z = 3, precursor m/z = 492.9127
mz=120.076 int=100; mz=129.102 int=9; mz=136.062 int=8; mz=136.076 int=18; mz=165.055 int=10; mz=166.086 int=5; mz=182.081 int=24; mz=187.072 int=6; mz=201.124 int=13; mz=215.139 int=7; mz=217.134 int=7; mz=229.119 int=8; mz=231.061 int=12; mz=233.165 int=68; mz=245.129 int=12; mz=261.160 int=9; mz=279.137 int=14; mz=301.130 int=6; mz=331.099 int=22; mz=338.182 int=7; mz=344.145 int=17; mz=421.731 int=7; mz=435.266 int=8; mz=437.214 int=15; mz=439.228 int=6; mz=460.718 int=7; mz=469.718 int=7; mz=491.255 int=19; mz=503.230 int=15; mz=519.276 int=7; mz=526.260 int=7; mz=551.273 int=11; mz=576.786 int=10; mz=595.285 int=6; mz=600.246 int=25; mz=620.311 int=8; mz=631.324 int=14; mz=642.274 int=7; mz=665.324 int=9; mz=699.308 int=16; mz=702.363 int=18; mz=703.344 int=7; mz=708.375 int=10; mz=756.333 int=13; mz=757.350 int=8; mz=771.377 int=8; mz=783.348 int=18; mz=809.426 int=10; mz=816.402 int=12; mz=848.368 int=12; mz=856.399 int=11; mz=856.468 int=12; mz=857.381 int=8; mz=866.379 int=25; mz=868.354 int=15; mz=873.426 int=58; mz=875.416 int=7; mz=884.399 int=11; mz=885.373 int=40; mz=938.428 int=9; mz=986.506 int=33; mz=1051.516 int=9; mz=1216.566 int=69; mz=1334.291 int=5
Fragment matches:
279.14  y2
503.23  y4
631.32  y5
702.36  y6
816.40  y7
873.43  y8
437.21  y8++
986.51  y9
551.27  y10++
1216.57  y11
665.32  y12++
261.16  b2
215.14  y2-CH4SO
439.23  y4-CH4SO
809.43  y8-CH4SO
856.40  y8-NH3
519.28  y10-CH4SO++
757.35  b7-H2O
233.17  a2
338.18  internal SHL
344.15  internal LDD
Best match: FLDDLGNAKSHLM(ox)
Posterior probability: 99%
PTMs: oxidation on M13
Formula: C64H101N17O21S
Calculated monoisotopic mass: 1475.7079 Da
Precursor error: +5.7 ppm
Backbone bonds with an ion: 10 of 12
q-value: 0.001
Protein's organism: Homo sapiens
Measured neutral mass: 1475.716 Da
Stretches of unproven order: S10-H11, L12-M13

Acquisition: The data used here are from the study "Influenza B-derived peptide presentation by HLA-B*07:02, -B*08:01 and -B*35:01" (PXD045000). The biological source of the sample is Homo sapiens. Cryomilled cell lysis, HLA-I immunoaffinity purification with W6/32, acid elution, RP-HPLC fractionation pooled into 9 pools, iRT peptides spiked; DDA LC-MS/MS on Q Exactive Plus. Prep note: protease digestion skipped.